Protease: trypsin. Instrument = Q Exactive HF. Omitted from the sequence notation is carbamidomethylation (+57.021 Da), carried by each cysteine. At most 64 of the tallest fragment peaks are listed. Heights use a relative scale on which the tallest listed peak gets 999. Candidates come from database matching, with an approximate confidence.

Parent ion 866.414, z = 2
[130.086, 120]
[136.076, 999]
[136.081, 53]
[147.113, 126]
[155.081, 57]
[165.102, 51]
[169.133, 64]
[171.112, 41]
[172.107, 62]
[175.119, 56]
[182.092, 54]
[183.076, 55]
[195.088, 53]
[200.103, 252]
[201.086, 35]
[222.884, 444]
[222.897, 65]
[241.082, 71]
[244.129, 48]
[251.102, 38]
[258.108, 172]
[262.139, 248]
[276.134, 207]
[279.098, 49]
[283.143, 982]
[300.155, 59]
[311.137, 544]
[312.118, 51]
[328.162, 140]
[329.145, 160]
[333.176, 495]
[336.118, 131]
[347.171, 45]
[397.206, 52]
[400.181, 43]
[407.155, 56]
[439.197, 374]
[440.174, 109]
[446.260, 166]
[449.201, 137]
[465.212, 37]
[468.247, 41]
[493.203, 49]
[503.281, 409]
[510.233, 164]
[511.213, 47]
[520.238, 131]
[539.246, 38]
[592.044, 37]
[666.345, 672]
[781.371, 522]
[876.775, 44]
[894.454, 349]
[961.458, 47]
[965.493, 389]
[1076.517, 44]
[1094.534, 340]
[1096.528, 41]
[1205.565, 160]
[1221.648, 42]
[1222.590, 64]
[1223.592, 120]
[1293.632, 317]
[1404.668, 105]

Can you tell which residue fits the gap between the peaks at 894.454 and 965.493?
A gap of 71.039 fits alanine (A), residue mass 71.037.

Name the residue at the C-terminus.
That is lysine (K).

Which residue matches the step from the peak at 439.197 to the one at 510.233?
Delta = 71.036; match: alanine (A) (residue mass 71.037).

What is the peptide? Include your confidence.
YFQAQEAIDYGIADK, probability 99%

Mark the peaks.
130.086 is y1-NH3; 136.076 is Y immonium; 147.113 is y1; 171.112 is GI internal; 172.107 is QA-CO internal; 183.076 is EA-H2O internal; 200.103 is QA internal; 201.086 is EA internal; 244.129 is y2-H2O; 251.102 is DY-CO internal; 258.108 is QE internal; 262.139 is y2; 276.134 is FQ internal; 279.098 is DY internal; 283.143 is a2; 300.155 is AID internal; 311.137 is b2; 328.162 is QAQ internal; 329.145 is AQE internal; 333.176 is y3; 336.118 is DYG internal; 347.171 is FQA internal; 400.181 is AQEA internal; 439.197 is b3; 446.260 is y4; 449.201 is IDYG internal; 493.203 is b4-NH3; 503.281 is y5; 510.233 is b4; 666.345 is y6; 781.371 is y7; 894.454 is y8; 965.493 is y9; 1076.517 is y10-H2O; 1094.534 is y10; 1205.565 is y11-NH3; 1222.590 is y11; 1293.632 is y12; 1404.668 is y13-NH3